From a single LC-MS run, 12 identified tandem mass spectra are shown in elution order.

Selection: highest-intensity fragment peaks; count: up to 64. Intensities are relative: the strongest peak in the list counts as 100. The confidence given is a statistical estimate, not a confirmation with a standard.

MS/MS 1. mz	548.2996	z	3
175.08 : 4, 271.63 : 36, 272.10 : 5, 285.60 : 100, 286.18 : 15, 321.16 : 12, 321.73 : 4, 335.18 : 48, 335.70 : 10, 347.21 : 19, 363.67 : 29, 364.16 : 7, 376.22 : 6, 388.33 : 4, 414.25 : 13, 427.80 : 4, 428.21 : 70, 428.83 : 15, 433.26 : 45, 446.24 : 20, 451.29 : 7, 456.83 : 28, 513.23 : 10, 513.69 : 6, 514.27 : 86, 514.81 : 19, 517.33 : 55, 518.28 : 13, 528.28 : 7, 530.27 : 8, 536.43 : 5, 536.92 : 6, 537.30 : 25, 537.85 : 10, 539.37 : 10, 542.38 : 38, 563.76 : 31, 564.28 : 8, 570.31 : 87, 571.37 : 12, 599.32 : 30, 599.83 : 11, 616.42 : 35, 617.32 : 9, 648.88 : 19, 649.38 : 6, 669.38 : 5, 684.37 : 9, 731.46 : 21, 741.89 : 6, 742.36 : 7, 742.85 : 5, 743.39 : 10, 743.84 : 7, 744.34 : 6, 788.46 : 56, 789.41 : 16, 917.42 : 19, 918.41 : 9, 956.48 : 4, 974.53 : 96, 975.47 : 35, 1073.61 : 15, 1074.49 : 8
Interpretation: (+304.21)-AGHVGEGDVAVATR
Posterior probability: 99%
Bond coverage: 13 of 13
What each peak is: 175.08 y1, 285.60 b3++, 335.18 b4++, 347.21 y3, 363.67 b5++, 376.22 b1, 428.21 b6++, 433.26 b2, 446.24 y4, 456.83 b7++, 514.27 b8++, 517.33 y5, 518.28 y5 isotope, 528.28 y11-H2O++, 537.30 y11++, 563.76 b9++, 570.31 b3, 571.37 b3 isotope, 599.32 b10++ or y6-NH3, 616.42 y6, 617.32 y6 isotope, 648.88 b11++, 669.38 b4, 684.37 b12++, 731.46 y7, 788.46 y8, 789.41 y8 isotope, 917.42 y9, 918.41 y9 isotope, 956.48 y10-H2O, 974.53 y10, 975.47 y10 isotope, 1073.61 y11, 1074.49 y11 isotope

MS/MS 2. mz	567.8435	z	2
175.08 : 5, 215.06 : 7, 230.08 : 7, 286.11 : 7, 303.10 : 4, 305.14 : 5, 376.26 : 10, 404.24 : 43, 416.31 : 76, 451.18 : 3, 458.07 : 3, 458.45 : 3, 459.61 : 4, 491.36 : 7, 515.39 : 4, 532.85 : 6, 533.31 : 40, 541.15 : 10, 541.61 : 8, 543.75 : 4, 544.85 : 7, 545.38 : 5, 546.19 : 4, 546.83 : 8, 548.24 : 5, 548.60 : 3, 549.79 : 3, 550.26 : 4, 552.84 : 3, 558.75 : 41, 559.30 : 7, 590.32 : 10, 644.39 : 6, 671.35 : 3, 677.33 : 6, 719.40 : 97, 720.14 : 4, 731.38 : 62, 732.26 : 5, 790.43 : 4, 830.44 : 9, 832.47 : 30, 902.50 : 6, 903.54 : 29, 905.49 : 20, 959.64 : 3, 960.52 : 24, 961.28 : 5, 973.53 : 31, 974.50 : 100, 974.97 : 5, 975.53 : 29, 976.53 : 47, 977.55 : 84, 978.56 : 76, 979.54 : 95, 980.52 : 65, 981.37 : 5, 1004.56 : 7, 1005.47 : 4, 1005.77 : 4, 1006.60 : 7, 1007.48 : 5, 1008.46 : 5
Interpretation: (+304.21)-VSVEIAGR
Posterior probability: 99%
Bond coverage: 7 of 7
What each peak is: 175.08 y1, 215.06 y2-NH3, 286.11 y3-NH3, 303.10 y3, 376.26 a1, 404.24 b1, 416.31 y4, 491.36 b2, 545.38 y5, 558.75 p-H2O++, 590.32 b3, 644.39 y6, 719.40 b4, 731.38 y7, 732.26 y7 isotope, 832.47 b5, 903.54 b6, 960.52 b7

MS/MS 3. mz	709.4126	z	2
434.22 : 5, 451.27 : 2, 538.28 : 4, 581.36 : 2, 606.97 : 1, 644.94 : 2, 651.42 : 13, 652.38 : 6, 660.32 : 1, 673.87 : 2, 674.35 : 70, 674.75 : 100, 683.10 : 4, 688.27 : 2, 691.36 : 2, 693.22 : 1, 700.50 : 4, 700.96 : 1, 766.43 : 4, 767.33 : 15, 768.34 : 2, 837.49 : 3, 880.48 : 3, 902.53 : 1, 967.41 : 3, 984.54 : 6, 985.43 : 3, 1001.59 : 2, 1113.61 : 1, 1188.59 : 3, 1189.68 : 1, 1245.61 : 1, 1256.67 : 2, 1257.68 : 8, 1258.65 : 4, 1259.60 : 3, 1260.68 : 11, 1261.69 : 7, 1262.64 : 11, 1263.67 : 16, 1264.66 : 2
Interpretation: (+304.21)-EFADLSK(+304.21)
Posterior probability: 99%
Bond coverage: 6 of 6
What each peak is: 451.27 y1, 538.28 y2, 581.36 b2, 651.42 y3, 652.38 b3, 700.50 p-H2O++, 766.43 y4, 767.33 b4, 768.34 b4 isotope, 837.49 y5, 880.48 b5, 967.41 b6, 984.54 y6, 985.43 y6 isotope

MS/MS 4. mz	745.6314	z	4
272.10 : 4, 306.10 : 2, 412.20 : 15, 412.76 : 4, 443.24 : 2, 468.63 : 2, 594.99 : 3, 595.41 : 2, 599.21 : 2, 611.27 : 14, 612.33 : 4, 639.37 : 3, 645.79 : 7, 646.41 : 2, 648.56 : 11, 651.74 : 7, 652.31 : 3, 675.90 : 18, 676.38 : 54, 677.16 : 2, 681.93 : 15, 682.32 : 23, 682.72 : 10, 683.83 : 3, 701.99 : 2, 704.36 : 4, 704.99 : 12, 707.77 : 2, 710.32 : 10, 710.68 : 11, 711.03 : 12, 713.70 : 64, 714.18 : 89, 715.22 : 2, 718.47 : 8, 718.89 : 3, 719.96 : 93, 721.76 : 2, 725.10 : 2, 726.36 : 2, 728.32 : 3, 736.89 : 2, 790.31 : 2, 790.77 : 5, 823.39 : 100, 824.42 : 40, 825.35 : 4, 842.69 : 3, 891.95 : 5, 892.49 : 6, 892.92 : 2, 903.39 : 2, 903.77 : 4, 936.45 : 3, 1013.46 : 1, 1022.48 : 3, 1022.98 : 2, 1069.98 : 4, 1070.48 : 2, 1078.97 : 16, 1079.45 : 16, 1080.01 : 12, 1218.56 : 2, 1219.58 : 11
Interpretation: (+304.21)-VDALVTGHTHNAYVC(+57.02)TIPDPAGNPR
Posterior probability: 90%
Bond coverage: 5 of 24
What each peak is: 272.10 y2, 412.20 y8++, 611.27 y6, 612.33 y6 isotope, 648.56 b15+++ or y12++, 682.32 b16+++, 719.96 b17+++, 823.39 y8, 824.42 y8 isotope, 842.69 b13++, 936.45 y9, 1022.48 b16++, 1078.97 b17++

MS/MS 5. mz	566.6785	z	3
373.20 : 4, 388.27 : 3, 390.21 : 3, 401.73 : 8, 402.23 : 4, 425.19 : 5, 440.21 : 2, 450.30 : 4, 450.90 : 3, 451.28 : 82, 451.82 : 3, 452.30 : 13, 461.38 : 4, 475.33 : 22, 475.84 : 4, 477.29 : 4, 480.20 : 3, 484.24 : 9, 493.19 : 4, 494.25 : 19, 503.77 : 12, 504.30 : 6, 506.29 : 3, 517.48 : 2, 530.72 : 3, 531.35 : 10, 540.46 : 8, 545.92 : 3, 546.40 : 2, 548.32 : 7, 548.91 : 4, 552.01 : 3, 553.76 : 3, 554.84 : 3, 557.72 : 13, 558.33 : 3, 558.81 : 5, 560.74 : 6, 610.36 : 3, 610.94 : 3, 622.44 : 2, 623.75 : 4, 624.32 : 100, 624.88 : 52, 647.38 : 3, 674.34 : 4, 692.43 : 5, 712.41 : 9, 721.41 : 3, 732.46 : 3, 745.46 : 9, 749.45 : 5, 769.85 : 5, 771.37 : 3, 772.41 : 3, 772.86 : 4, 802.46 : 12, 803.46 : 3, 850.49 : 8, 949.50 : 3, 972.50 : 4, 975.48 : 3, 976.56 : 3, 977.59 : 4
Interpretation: (+304.21)-QLGAAGFGQIK(+304.21)
Posterior probability: 99%
Bond coverage: 7 of 10
What each peak is: 401.73 b6++, 451.28 y1, 475.33 b7++, 477.29 y6++, 503.77 b8++, 548.32 y8++, 624.32 b10++, 674.34 b4, 692.43 y3, 732.46 y4-NH3, 745.46 b5, 749.45 y4, 802.46 b6, 803.46 b6 isotope, 949.50 b7

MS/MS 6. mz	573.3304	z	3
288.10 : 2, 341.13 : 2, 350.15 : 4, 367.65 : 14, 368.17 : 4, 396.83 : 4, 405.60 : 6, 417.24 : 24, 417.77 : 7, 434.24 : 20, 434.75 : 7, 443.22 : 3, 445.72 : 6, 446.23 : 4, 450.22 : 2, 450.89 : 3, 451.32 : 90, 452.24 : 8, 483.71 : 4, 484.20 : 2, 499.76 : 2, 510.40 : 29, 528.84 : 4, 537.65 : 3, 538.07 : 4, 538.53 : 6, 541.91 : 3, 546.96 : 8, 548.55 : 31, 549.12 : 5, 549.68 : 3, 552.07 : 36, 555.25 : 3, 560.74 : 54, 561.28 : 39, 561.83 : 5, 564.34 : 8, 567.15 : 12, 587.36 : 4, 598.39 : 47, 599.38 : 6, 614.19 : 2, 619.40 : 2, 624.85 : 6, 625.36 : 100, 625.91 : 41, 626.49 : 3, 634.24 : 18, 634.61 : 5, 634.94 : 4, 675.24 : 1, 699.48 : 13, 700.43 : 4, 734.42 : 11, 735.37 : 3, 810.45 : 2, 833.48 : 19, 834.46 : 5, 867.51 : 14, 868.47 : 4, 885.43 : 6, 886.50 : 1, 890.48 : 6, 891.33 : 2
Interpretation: (+304.21)-APNFVGETFK(+304.21)
Posterior probability: 99%
Bond coverage: 7 of 9
What each peak is: 367.65 b4++, 417.24 b5++, 434.24 y5-H2O++ or y1-NH3, 443.22 y5++, 445.72 b6++, 451.32 y1, 452.24 y1 isotope, 510.40 b7++, 552.07 b8-H2O++, 560.74 b8++, 587.36 b3, 598.39 y2, 599.38 y2 isotope, 625.36 b9-H2O++, 634.24 b9++, 699.48 y3, 700.43 y3 isotope, 734.42 b4, 735.37 b4 isotope, 810.45 y4-H2O, 833.48 b5, 834.46 b5 isotope, 867.51 y5-H2O, 885.43 y5, 886.50 y5 isotope, 890.48 b6, 891.33 b6 isotope

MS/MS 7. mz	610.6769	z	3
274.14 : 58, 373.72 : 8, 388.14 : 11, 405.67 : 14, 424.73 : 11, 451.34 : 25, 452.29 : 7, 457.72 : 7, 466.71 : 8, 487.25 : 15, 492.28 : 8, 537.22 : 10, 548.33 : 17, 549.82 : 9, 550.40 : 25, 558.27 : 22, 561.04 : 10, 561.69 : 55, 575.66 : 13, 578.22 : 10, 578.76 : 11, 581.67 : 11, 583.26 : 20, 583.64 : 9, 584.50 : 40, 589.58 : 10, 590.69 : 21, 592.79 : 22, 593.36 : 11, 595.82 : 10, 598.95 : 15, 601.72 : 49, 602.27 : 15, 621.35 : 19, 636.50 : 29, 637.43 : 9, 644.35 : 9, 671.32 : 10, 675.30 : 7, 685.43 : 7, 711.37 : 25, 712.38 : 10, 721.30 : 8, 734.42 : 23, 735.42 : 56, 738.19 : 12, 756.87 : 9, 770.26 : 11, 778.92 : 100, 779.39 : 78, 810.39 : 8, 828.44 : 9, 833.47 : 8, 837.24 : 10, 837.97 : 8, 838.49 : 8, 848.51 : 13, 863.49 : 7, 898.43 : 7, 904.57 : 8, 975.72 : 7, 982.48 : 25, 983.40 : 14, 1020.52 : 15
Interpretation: (+304.21)-IAFVIGDVQGHDVR
Posterior probability: 99%
Bond coverage: 10 of 13
What each peak is: 274.14 y2, 405.67 y7++, 548.33 y10++, 583.26 y5, 636.50 b3, 637.43 b3 isotope, 671.32 y12++, 711.37 y6, 712.38 y6 isotope, 721.30 b11++, 735.42 b4, 778.92 b12++, 810.39 y7, 828.44 b13++, 848.51 b5, 982.48 y9, 983.40 y9 isotope, 1020.52 b7

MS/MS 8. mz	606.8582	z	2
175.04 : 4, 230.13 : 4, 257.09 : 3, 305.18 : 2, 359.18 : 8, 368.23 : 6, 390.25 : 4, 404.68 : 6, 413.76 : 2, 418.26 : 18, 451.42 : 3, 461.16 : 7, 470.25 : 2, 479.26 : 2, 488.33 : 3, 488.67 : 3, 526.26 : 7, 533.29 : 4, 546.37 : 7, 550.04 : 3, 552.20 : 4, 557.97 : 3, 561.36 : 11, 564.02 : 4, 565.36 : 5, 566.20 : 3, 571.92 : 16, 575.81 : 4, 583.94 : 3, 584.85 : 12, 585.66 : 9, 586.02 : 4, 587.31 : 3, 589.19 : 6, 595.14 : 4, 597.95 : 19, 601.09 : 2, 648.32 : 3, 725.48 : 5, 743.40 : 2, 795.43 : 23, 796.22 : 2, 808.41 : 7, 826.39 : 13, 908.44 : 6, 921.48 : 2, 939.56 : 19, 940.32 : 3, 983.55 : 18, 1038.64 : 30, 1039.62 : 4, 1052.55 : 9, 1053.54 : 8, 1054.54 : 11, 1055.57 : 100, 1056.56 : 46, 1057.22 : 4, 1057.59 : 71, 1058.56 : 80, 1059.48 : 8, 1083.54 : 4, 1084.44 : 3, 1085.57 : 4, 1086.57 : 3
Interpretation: (+304.21)-LFC(+57.02)TLVR
Posterior probability: 99%
Bond coverage: 6 of 6
What each peak is: 175.04 y1, 257.09 y2-NH3, 390.25 a1, 418.26 b1, 470.25 y4-H2O, 488.33 y4, 565.36 b2, 597.95 p-H2O++, 648.32 y5, 725.48 b3, 795.43 y6, 808.41 b4-H2O, 826.39 b4, 921.48 b5-H2O, 939.56 b5, 1038.64 b6, 1039.62 b6 isotope

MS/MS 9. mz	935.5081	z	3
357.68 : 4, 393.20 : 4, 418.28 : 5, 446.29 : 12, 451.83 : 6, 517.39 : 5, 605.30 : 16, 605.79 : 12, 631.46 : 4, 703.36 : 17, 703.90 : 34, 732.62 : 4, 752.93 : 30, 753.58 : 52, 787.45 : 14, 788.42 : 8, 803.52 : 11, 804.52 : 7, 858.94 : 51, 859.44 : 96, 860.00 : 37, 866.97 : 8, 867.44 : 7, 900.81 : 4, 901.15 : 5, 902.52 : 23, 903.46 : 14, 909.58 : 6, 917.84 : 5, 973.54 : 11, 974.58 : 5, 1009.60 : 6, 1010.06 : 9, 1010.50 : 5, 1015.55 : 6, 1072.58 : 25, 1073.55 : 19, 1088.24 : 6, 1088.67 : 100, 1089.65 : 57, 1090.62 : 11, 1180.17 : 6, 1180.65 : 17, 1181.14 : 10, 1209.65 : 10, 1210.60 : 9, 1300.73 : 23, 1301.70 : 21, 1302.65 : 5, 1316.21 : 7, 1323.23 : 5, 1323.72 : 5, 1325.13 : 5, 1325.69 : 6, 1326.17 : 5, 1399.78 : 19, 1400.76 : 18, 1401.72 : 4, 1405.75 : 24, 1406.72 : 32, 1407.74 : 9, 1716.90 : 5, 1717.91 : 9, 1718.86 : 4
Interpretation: (+304.21)-LVNTAVADPDVPVHGIDLLDAAER
Posterior probability: 99%
Bond coverage: 15 of 23
What each peak is: 418.28 b1, 446.29 y4, 517.39 b2, 631.46 b3, 703.36 y13++, 732.62 b4, 752.93 y14++, 787.45 y7, 788.42 y7 isotope, 803.52 b5, 804.52 b5 isotope, 859.44 y16++, 866.97 b14++, 902.52 y8, 903.46 y8 isotope, 973.54 b7, 974.58 b7 isotope, 1009.60 b17++, 1015.55 y9, 1072.58 y10, 1073.55 y10 isotope, 1088.67 b8, 1089.65 b8 isotope, 1180.17 b20++, 1209.65 y11, 1210.60 y11 isotope, 1300.73 b10, 1301.70 b10 isotope, 1399.78 b11, 1400.76 b11 isotope, 1405.75 y13, 1716.90 y16

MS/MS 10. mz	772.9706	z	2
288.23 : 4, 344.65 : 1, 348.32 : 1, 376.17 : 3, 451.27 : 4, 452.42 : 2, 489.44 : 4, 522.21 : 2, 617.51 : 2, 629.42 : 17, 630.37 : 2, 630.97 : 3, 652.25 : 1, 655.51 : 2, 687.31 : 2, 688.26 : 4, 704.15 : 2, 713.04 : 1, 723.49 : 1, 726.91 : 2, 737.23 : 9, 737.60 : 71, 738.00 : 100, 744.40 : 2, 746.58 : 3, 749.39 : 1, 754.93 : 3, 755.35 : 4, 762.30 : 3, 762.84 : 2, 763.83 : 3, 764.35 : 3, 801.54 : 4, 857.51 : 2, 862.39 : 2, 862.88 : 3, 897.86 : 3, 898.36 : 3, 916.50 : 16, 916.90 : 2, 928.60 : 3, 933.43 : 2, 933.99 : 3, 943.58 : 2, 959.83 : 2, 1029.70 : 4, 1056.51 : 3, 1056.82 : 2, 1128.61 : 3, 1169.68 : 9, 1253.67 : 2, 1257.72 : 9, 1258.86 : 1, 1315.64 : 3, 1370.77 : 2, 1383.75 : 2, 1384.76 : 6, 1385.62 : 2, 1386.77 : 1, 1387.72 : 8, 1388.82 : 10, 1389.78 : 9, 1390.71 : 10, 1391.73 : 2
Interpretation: (+304.21)-ALQALDIVEIR
Posterior probability: 99%
Bond coverage: 9 of 10
What each peak is: 288.23 y2, 376.17 b1, 489.44 b2, 617.51 b3, 629.42 y5, 630.37 y5 isotope, 744.40 y6, 801.54 b5, 857.51 y7, 916.50 b6, 928.60 y8, 1029.70 b7, 1056.51 y9, 1128.61 b8, 1169.68 y10, 1257.72 b9, 1258.86 b9 isotope

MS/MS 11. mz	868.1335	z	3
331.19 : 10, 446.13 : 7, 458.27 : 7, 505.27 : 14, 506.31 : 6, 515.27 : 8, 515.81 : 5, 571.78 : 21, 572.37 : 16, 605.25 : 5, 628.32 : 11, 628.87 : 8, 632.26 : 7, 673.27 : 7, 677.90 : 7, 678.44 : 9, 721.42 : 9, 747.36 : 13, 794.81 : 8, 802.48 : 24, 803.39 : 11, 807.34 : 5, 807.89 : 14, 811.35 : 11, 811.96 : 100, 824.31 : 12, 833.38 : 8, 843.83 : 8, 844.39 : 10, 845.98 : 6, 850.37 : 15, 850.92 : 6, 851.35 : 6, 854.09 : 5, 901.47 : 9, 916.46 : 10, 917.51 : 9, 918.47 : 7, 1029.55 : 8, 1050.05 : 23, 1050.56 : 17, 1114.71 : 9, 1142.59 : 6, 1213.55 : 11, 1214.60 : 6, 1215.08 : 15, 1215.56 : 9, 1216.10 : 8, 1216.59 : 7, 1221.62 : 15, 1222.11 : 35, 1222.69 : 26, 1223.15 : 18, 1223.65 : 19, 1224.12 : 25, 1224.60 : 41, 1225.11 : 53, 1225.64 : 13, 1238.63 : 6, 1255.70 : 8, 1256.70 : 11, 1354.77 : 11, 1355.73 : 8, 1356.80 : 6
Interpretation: (+304.21)-AEPAELNLLVQMVEVTDDRR
Posterior probability: 90%
Bond coverage: 12 of 19
What each peak is: 331.19 y2, 446.13 y3, 505.27 b2, 506.31 b2 isotope, 673.27 b4, 677.90 b10++, 802.48 b5, 803.39 b5 isotope, 807.89 b12++, 844.39 y14++, 901.47 y15++, 1029.55 b7, 1050.05 y18++, 1142.59 b8, 1215.08 b19++, 1238.63 b9-NH3, 1255.70 b9, 1354.77 b10, 1355.73 b10 isotope

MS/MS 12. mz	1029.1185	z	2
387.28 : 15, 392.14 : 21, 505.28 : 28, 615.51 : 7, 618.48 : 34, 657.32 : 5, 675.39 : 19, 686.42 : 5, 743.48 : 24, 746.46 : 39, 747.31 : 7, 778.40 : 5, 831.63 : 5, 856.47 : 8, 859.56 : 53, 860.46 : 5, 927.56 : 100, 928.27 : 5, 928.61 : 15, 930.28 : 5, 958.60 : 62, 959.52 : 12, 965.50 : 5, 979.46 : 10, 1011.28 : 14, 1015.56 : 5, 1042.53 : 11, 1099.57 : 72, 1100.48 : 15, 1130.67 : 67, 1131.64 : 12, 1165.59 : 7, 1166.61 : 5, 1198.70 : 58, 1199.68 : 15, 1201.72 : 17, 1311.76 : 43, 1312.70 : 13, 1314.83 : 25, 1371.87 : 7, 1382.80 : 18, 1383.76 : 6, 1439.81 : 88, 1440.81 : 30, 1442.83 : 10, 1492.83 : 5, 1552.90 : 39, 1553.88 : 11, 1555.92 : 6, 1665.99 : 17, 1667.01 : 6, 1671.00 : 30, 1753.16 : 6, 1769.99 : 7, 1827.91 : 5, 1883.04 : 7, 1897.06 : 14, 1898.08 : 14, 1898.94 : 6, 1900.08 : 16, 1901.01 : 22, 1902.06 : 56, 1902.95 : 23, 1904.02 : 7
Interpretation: (+304.21)-SLLGALVGDALGALDVLR
Posterior probability: 99%
Bond coverage: 17 of 17
What each peak is: 387.28 y3, 392.14 b1, 505.28 b2, 615.51 y5, 618.48 b3, 657.32 b4-H2O, 675.39 b4, 686.42 y6, 743.48 y7, 746.46 b5, 747.31 b5 isotope, 831.63 a6, 856.47 y8, 859.56 b6, 860.46 b6 isotope, 927.56 y9, 958.60 b7, 959.52 b7 isotope, 1015.56 b8, 1042.53 y10, 1099.57 y11, 1100.48 y11 isotope, 1130.67 b9, 1131.64 b9 isotope, 1198.70 y12, 1199.68 y12 isotope, 1201.72 b10, 1311.76 y13, 1312.70 y13 isotope, 1314.83 b11, 1371.87 b12, 1382.80 y14, 1383.76 y14 isotope, 1439.81 y15, 1440.81 y15 isotope, 1442.83 b13, 1552.90 y16, 1553.88 y16 isotope, 1555.92 b14, 1665.99 y17, 1667.01 y17 isotope, 1671.00 b15, 1769.99 b16, 1883.04 b17

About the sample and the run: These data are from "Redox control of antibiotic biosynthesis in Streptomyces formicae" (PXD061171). Organism: Streptomyces formicae. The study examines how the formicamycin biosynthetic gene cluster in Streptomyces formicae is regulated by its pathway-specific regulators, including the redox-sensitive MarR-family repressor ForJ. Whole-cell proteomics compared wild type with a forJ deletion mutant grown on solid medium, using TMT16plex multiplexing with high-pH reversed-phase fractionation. Experimental condition: material: whole-cell biomass; medium: SFM agar; time: 5 days growth. The digest was prepared with trypsin. Tandem mass spectra were obtained on Orbitrap Eclipse by means of CID fragmentation. Fragment m/z values are accurate only to about 0.5.